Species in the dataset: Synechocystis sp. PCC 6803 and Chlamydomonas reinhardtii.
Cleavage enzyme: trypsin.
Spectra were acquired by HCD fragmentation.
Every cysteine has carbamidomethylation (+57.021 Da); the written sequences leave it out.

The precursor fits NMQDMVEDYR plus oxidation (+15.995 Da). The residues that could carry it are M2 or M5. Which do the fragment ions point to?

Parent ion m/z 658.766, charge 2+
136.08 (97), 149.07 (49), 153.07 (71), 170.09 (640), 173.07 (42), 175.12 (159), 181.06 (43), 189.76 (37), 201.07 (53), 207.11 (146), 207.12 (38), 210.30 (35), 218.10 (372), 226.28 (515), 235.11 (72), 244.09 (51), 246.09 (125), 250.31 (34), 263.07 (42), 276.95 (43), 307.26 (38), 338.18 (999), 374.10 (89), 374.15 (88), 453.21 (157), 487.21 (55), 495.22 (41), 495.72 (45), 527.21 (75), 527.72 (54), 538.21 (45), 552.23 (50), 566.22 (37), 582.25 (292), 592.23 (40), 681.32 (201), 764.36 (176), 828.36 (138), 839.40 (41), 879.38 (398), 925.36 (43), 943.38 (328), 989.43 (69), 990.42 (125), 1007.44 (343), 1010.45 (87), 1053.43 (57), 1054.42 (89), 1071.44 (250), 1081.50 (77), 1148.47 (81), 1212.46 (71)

The evidence from y6 at 828.36, y7 at 943.38 and y8 at 1071.44 fits M5 and not M2. The modification sits at M5, so the peptide is NMQDM[Oxidation]VEDYR.

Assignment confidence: almost certain, 99%
Fragment matches:
136.08 immonium Y
175.12 y1
218.10 a2
244.09 int. QD
246.09 b2
263.07 int. DM[Oxidation]
338.18 y2
374.15 b3
453.21 y3
527.21 y8-H2O 2+
582.25 y4
681.32 y5
764.36 y6-CH4SO
828.36 y6
879.38 y7-CH4SO
925.36 y7-H2O
943.38 y7
1007.44 y8-CH4SO
1053.43 y8-H2O
1054.42 y8-NH3
1071.44 y8